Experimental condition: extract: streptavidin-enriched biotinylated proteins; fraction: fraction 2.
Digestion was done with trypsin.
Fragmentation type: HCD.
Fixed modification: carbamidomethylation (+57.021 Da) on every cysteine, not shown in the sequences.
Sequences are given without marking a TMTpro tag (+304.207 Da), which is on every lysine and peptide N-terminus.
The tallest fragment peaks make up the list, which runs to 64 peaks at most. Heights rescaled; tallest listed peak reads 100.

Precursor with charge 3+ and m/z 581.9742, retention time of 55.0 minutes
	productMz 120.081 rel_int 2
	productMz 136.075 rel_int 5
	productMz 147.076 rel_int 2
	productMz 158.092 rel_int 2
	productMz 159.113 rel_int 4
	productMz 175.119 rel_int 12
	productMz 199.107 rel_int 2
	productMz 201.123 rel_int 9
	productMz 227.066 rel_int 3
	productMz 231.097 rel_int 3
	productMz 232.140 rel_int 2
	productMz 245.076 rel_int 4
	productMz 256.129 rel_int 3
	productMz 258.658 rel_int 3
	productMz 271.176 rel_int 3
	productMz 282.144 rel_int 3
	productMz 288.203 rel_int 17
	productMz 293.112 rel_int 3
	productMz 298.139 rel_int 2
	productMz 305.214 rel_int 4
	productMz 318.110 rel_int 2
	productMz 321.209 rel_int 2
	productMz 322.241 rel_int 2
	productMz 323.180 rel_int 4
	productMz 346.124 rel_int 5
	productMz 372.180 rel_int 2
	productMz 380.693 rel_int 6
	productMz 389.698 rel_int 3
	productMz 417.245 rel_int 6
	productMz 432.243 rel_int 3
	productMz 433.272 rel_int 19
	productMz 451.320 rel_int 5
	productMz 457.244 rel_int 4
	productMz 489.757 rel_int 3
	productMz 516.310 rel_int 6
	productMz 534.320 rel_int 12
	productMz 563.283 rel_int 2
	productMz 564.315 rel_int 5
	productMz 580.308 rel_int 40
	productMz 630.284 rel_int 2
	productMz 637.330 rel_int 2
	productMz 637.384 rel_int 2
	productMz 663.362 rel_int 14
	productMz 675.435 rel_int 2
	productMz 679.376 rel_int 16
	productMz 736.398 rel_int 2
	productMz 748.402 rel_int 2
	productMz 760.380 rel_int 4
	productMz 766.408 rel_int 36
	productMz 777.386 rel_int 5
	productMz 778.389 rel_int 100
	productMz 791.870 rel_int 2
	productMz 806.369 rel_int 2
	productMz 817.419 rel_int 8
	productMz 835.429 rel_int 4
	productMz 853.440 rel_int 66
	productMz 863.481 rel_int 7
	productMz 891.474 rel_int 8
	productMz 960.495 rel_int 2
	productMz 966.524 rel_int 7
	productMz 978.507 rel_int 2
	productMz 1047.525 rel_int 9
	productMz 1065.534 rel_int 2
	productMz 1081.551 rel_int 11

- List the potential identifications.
  QTEDISSVYEIR (confidence 99%)

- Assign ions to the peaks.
  b4 at 778.389 | y7 at 853.440 | y4 at 580.308 | y6 at 766.408 | b1 at 433.272 | y2 at 288.203 | y5 at 679.376 | b3 at 663.362 | y1 at 175.119 | b2 at 534.320 | y9 at 1081.551 | b7-H2O at 1047.525 | IS internal at 201.123 | b5 at 891.474 | y8 at 966.524 | a5 at 863.481 | y3 at 417.245 | b2-H2O at 516.310 | immonium Y at 136.075 | TED internal at 346.124 | intact tag at 305.214 | b4-H2O at 760.380 | y7-H2O at 835.429 | ED internal at 245.076 | YE internal at 293.112 | y2-NH3 at 271.176 | y4-NH3++ at 282.144 | ED-H2O internal at 227.066 | TE internal at 231.097 | y1-NH3 at 158.092 | b6-H2O at 960.495 | b6 at 978.507 | b7 at 1065.534 | y4-NH3 at 563.283 | y6-H2O at 748.402

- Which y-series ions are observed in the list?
  y1, y2, y3, y4, y5, y6, y7, y8 and y9.

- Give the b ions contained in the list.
  b1, b2, b3, b4, b5, b6 and b7.

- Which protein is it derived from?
  Calcium/calmodulin-dependent protein kinase type 1B (Pnck, Q9QYK9), residues 7 to 18.